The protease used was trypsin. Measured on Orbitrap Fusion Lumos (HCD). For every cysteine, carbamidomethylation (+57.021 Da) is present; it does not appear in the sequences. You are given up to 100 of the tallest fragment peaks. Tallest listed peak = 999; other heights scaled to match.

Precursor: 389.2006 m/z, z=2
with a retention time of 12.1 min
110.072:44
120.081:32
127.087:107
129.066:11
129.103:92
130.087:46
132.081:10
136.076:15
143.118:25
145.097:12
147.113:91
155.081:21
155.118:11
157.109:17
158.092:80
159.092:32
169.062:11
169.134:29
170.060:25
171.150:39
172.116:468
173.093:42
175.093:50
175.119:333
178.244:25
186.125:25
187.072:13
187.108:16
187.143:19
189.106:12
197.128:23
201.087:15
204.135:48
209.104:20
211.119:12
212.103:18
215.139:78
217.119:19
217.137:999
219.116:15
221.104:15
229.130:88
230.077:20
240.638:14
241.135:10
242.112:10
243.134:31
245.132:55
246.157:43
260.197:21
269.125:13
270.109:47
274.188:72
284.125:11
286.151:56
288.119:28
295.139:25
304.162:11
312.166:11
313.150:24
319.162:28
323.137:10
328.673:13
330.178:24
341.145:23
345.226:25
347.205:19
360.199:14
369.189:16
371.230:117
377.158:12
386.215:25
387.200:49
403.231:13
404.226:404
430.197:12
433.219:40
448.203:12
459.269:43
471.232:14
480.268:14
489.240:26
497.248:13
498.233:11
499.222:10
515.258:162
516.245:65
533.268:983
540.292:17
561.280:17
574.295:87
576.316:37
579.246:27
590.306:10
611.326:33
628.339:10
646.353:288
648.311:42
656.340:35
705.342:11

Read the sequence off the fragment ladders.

The precursor is at m/z 389.2006, its charge is 2+, and its neutral mass is 776.387 Da.

y ladder (C-terminus first), start = water + proton (19.018):
y1 175.119: +156.101 = R
y2 246.157: +71.038 = A
y3 347.205: +101.048 = T
y4 404.226: +57.021 = G
y5 533.268: +129.042 = E
y6 646.353: +113.085 = L/I
Taking the last y ion from MH+ leaves 131.04 = M

Result: MIEGTAR, 776.385 Da (calculated). Caveat: nothing in these steps tells L from I.

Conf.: 0.99
Peak annotations: y1 at 175.12 | y2 at 246.16 | y3 at 347.21 | y4 at 404.23 | y5 at 533.27 | y6 at 646.35 | b2 at 245.13 | y1-H2O at 157.11 | y1-NH3 at 158.09 | y2-NH3 at 229.13 | y3-NH3 at 330.18 | y4-H2O at 386.22 | y4-NH3 at 387.20 | y5-H2O at 515.26 | y5-NH3 at 516.25 | y6-H2O at 628.34 | a2 at 217.14 | TA-CO internal at 145.10 | TA-H2O internal at 155.08 | EG-H2O internal at 169.06 | TA internal at 173.09 | EG internal at 187.07 | IE-CO internal at 215.14 | IE internal at 243.13 | EGT-H2O internal at 270.11 | EGT internal at 288.12
Likely interfering peptide: REFIQQHAHEVR/4 at m/z 388.20, with y2 at 274.19 | b2 at 286.15 | y3 at 403.23 | b3 at 433.22 | y4 at 540.29 | y5 at 611.33